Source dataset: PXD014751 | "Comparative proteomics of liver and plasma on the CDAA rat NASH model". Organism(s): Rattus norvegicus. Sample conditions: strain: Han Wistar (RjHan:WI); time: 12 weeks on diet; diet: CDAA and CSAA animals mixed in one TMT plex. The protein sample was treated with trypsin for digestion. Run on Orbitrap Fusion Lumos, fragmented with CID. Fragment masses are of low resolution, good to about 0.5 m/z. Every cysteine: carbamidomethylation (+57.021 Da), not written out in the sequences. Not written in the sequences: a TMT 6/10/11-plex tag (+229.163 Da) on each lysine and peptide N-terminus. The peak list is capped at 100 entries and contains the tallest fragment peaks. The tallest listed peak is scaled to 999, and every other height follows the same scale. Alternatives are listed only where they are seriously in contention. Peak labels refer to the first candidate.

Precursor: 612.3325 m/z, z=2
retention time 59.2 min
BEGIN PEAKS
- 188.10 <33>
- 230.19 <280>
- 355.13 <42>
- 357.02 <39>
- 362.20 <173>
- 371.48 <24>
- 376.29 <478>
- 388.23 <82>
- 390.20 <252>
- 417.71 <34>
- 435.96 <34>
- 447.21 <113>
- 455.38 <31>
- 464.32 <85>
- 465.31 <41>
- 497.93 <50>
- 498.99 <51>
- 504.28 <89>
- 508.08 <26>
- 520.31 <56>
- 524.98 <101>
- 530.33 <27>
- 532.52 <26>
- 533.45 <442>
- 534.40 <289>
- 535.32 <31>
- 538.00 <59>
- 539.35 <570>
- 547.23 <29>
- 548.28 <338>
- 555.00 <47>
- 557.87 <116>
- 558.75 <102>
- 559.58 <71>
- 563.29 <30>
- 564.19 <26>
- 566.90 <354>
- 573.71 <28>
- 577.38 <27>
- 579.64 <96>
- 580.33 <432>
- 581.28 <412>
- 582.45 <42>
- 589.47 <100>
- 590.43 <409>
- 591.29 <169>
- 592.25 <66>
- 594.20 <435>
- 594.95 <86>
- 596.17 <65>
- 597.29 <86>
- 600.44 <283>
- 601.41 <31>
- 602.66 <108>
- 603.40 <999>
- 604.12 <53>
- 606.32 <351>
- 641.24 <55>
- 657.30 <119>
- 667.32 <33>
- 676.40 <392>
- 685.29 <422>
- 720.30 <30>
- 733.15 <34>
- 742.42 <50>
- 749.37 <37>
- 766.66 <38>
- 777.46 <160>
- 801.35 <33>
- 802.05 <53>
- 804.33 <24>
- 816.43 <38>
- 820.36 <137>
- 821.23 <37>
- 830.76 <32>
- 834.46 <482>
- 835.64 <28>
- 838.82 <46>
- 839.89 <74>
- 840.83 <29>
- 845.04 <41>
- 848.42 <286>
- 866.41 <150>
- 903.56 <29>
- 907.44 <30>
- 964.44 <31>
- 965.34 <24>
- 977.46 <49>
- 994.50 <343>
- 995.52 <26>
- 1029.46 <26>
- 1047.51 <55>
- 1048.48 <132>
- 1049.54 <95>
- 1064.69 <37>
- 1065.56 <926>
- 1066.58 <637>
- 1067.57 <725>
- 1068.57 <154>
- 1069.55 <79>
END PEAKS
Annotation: 376.29 y1 | 534.40 y3 | 777.46 y5 | 834.46 y6 | 390.20 b1 | 447.21 b2 | 504.28 b3 | 848.42 b6 | 816.43 y6-H2O | 362.20 a1 | 749.37 a5 | 603.40 precursor-H2O^2+ | 535.32 y3 M+1 | 835.64 y6 M+1
Candidate peptides: {"CGGWSAK": "95%"}
PTMs: only the fixed ones
Chemical formula: C48[13C]8H88N12[15N]2O14S
Calculated mass: 1222.6534 Da
Error: -2.4 ppm
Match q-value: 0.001
Observed mass: 1222.650 Da